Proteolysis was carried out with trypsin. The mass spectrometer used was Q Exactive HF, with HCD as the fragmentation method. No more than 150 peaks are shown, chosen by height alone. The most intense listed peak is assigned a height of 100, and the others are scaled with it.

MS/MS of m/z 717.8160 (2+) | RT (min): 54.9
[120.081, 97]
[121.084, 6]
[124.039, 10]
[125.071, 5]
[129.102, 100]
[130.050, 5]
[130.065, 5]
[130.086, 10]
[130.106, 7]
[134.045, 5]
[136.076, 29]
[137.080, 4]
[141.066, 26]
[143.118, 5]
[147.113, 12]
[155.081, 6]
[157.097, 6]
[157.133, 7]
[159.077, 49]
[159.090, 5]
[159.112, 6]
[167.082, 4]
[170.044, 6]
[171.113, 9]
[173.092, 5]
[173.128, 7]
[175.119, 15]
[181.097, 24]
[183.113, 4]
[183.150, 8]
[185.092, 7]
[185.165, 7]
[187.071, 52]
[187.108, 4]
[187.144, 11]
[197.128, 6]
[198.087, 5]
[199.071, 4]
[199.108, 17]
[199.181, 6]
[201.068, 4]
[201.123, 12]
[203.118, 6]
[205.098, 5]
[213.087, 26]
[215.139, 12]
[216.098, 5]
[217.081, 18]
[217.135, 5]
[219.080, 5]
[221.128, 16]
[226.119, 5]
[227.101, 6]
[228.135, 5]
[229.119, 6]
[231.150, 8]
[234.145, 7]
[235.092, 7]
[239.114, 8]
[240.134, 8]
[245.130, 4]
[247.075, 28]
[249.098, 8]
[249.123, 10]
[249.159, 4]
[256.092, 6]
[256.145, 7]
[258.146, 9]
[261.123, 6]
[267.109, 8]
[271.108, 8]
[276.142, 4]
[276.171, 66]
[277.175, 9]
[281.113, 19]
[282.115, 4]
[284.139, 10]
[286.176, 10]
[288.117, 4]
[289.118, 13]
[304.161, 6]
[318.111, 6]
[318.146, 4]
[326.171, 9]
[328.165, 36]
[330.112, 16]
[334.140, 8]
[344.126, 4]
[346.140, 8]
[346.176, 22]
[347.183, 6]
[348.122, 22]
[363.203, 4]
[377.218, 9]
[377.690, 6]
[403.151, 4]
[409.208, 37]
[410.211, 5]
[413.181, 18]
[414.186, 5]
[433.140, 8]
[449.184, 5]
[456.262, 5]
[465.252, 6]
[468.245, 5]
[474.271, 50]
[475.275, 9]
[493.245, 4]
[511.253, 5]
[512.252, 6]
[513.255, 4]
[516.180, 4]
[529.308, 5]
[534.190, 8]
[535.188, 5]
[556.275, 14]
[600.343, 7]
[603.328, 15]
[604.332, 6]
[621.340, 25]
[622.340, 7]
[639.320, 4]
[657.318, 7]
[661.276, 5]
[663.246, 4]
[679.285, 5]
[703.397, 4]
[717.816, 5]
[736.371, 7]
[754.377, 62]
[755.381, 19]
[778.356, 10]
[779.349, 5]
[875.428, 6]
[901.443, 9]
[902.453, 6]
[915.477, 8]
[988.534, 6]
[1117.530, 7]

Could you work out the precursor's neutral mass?
First m/z − 1.00728, then × 2: 1433.617 Da.

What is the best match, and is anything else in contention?
GEMDTFPTFKFD
Posterior probability: 99%
Other candidates: none

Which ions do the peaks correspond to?
120.081: imm(F); 121.084: imm(F) isotope; 134.045: y1; 159.077: a2; 187.071: b2; 281.113: y2; 282.115: y2 isotope; 318.111: b3; 328.165: internal TFP-H2O; 330.112: internal MDT-H2O; 346.176: internal TFP; 347.183: internal TFP isotope; 348.122: internal MDT; 377.218: internal TFK; 377.690: y6++; 409.208: y3; 410.211: y3 isotope; 433.140: b4; 474.271: internal PTFK; 475.275: internal PTFK isotope; 493.245: internal FPTF; 516.180: b5-H2O; 534.190: b5; 556.275: y4; 621.340: internal PTFKF; 622.340: internal PTFKF isotope; 639.320: y5-H2O; 657.318: y5; 663.246: b6-H2O; 717.816: precursor++; 736.371: y6-H2O; 754.377: y6; 755.381: y6 isotope; 901.443: y7; 902.453: y7 isotope; 1117.530: y9

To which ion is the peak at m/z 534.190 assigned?
The m/z 534.190 peak is b5, meaning the first 5 residues (GEMDT), charge 1+.

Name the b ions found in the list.
b2, b3, b4 and b5.

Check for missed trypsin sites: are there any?
Total missed: 1 (after K10).